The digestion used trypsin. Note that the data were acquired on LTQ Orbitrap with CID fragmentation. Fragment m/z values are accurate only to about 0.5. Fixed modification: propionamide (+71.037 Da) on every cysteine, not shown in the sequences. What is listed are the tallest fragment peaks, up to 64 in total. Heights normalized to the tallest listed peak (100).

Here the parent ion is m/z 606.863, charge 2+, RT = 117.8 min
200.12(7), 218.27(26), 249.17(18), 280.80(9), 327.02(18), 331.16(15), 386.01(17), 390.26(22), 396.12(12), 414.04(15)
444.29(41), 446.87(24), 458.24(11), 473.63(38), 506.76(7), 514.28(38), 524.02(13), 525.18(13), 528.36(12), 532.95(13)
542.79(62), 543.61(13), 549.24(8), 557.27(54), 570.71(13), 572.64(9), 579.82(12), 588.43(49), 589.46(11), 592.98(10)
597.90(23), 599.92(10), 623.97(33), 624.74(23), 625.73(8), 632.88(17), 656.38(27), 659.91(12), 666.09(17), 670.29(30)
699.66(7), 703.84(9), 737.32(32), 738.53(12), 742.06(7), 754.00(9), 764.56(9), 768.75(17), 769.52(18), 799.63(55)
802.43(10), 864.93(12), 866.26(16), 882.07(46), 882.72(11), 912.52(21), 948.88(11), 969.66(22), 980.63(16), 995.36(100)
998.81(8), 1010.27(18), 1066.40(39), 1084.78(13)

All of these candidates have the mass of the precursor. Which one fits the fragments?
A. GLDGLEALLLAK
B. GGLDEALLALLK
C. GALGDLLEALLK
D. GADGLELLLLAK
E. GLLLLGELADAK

Answer: D (GADGLELLLLAK). Count of matched b and y ions: 9 for A, 7 for B, 8 for C, 17 for D and 4 for E.

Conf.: 99%
Ions assigned: y2 = 218.27, y3 = 331.16, y4 = 444.29, y5 = 557.27, y6 = 670.29, y7 = 799.63, y8 = 912.52, y9 = 969.66, y10 = 1084.78, y10++ = 542.79, b5 = 414.04, b7 = 656.38, b8 = 769.52, b10 = 995.36, b11 = 1066.40, y2-H2O = 200.12, b5-H2O = 396.12, b6-H2O = 525.18, a5 = 386.01, precursor-H2O++ = 597.90